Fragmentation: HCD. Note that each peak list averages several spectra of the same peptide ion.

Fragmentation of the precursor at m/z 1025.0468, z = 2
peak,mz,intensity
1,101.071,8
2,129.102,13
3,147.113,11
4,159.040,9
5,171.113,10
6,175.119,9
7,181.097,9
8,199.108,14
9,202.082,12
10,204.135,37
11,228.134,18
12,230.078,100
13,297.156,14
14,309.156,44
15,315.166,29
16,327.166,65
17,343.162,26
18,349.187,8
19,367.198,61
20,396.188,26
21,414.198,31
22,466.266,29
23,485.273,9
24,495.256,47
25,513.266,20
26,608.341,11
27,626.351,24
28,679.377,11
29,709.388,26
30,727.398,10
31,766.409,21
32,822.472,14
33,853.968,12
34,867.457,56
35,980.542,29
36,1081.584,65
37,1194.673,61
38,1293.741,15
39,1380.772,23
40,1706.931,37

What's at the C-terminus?
Lysine [K].

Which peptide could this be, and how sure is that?
[Carbamyl]-DAIPTQSVLTITSNVVYGK (confident)

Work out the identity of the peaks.
imm. Q at 101.07; y1-H2O at 129.10; y1 at 147.11; b1 at 159.04; int PT-CO at 171.11; int PT-H2O at 181.10; int PT at 199.11; a2 at 202.08; y2 at 204.14; b2 at 230.08; int PTQ-H2O at 309.16; a3 at 315.17; int PTQ at 327.17; b3 at 343.16; y3-H2O at 349.19; y3 at 367.20; int PTQS at 414.20; y4 at 466.27; int PTQSV at 513.27; int PTQSVL at 626.35; y6 at 679.38; y7 at 766.41; y16(2+) at 853.97; y8 at 867.46; y9 at 980.54; y10 at 1081.58; y11 at 1194.67; y12 at 1293.74; y13 at 1380.77; y16 at 1706.93

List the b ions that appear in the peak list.
b1, b2 and b3.

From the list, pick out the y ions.
y1, y2, y3, y4, y6, y7, y8, y9, y10, y11, y12, y13 and y16.

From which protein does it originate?
Formate acetyltransferase 1 (pflB, P09373), residues 597 to 615.

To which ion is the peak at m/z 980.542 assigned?
m/z 980.542 is due to y9, that is, the last 9 residues (ITSNVVYGK), charge 1+.